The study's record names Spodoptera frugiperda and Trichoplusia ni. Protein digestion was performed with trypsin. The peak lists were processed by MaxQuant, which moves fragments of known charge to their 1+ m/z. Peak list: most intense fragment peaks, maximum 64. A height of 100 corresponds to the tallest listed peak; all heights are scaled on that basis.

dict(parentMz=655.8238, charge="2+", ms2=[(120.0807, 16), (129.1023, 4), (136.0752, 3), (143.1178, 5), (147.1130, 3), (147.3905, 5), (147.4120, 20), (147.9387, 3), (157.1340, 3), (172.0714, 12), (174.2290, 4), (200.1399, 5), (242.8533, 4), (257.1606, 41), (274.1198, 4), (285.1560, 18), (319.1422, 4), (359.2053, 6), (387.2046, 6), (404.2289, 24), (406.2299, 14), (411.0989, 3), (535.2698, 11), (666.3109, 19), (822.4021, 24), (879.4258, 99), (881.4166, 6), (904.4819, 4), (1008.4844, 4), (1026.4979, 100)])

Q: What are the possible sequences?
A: GGGLFGGVMESTAK [secure]

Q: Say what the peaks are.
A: 120.0807: immonium F, 129.1023: y1-H2O, 147.1130: y1, 172.0714: b3, 200.1399: y2-H2O, 257.1606: a4, 285.1560: b4, 406.2299: y4, 535.2698: y5, 666.3109: y6, 822.4021: y8, 879.4258: y9, 1008.4844: y10-H2O, 1026.4979: y10